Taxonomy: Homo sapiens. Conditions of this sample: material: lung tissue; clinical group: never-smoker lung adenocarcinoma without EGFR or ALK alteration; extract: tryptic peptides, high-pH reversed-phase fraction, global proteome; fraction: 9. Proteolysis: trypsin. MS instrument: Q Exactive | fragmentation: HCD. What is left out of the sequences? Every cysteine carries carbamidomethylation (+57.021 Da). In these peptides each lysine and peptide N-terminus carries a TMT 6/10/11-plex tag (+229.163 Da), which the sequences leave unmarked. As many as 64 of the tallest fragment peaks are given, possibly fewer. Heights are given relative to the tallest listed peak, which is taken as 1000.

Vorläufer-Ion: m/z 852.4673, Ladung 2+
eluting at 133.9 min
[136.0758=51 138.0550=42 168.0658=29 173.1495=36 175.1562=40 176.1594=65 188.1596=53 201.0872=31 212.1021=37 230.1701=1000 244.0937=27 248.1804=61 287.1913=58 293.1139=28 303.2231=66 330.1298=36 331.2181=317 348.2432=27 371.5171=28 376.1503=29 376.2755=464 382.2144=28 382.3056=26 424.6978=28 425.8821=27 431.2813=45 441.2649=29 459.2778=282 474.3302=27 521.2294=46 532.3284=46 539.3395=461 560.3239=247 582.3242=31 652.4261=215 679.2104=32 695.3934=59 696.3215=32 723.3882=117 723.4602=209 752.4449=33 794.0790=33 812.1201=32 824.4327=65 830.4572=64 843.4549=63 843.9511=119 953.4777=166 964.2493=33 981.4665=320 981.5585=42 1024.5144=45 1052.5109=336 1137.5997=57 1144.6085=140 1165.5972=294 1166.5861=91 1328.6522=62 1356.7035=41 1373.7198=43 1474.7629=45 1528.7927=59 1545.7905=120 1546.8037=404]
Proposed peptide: TQTYEEALYK (99%)
Mods: only the fixed ones
Chemical formula: C72[13C]8H124N14[15N]2O24
Calculated monoisotopic mass: 1702.9183 Da
Precursor error: +1.0 ppm
Explained intensity: 75%
Backbone bonds with an ion: 8 of 9
From protein: Anterior gradient protein 2 homolog (AGR2, O95994)
Location: 55-64
Species: Homo sapiens
Neutral mass: 1702.920 Da
Termini: one end was not made by the enzyme
Order not fixed by the main ion series: none
Peak labels: 230.1701 tag ion, 376.2755 y1, 539.3395 y2, 1052.5109 b7, 981.4665 b6, 331.2181 b1, 1165.5972 b8, 459.2778 b2, 560.3239 b3, 652.4261 y3, 723.4602 y4, 953.4777 a6, 1144.6085 y7, 843.9511 precursor-NH3++, 723.3882 b4, 303.2231 a1, 843.4549 precursor-H2O++, 1328.6522 b9, 695.3934 a4, 1137.5997 a8, 136.0758 imm(Y), 532.3284 a3, 431.2813 a2, 1024.5144 a7, 1373.7198 y9, 1356.7035 y9-NH3, 330.1298 internal-EEA, 201.0872 internal-EA, 441.2649 b2-H2O, 293.1139 internal-YE